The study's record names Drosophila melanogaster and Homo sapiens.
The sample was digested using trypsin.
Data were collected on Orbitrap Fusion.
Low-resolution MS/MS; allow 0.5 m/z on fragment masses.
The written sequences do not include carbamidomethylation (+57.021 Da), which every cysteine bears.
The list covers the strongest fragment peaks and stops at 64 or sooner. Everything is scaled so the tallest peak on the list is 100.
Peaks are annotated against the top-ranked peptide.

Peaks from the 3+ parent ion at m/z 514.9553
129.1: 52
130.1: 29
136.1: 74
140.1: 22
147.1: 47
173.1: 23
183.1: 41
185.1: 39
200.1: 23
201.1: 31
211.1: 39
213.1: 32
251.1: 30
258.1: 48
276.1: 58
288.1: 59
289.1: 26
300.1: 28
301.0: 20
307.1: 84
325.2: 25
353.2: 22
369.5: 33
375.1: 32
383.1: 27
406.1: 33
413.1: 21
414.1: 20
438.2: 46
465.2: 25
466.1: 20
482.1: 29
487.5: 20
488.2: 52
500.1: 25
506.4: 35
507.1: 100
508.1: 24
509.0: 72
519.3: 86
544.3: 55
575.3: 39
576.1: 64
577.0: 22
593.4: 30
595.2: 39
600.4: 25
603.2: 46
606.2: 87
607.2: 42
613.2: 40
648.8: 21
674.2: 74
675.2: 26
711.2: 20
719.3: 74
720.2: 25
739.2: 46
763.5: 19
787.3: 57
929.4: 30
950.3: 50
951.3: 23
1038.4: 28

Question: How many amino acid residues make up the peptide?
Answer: The peptide is 13 residues long.

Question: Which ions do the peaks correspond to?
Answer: y6 (674.2); imm(Y) (136.1); parent-H2O+++ (509.0); y2 (276.1); y7 (787.3); y9++ (544.3); y4 (488.2); y8 (950.3); y1 (147.1); y5 (603.2); y3 (375.1); b9-NH3 (1038.4); y6 M+1 (675.2); y8 M+1 (951.3)

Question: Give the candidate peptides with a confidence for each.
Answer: QTLLHYLADLVEK
Est. probability: 0.99